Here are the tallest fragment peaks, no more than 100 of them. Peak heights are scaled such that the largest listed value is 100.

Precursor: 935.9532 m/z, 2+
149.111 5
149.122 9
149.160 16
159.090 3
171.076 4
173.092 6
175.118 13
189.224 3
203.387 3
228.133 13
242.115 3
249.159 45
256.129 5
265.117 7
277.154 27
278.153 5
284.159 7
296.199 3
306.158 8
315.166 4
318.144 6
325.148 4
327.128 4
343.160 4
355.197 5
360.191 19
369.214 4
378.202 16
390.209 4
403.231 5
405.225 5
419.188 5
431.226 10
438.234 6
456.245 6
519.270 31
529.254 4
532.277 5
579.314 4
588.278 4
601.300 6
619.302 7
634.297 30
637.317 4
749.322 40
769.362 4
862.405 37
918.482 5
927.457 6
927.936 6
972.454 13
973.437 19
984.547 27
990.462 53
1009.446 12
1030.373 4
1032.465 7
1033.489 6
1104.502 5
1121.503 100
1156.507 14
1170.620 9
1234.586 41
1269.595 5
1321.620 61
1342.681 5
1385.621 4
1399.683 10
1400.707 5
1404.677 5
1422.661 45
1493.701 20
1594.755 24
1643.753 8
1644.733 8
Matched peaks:
m/z 173.092: internal TA
m/z 175.118: y1
m/z 249.159: a2
m/z 265.117: internal YT
m/z 277.154: b2
m/z 306.158: y2
m/z 360.191: b3-18
m/z 378.202: b3
m/z 405.225: y3
m/z 431.226: b4-18
m/z 519.270: y4
m/z 532.277: b5-18
m/z 619.302: b6-18
m/z 634.297: y5
m/z 637.317: b6
m/z 749.322: y6
m/z 862.405: y7
m/z 972.454: y8-18
m/z 973.437: y8-17
m/z 990.462: y8
m/z 1121.503: y9
m/z 1234.586: y10
m/z 1321.620: y11
m/z 1422.661: y12
m/z 1493.701: y13
m/z 1594.755: y14
Putative peptide: LYTATSLMQIDDNVMR [0.99]
Modifications: none
Monoisotopic mass: 1869.8965 Da
Share of listed intensity explained: 69%
Backbone bonds with an ion: 14 of 15
Protein: Monoacylglycerol lipase ABHD2 (ABHD2, P08910)
Taxon: Homo sapiens
Precursor neutral mass: 1869.892 Da
Order not fixed by the main ion series: L1-Y2

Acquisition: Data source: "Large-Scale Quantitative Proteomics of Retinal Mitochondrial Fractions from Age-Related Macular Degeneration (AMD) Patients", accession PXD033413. This one is from Homo sapiens. Sample conditions: material: retinal pigment epithelium, organelle-enriched fraction; clinical group: early AMD (Minnesota Grading System stage 2). Digested with trypsin. MS used: Orbitrap Fusion Lumos.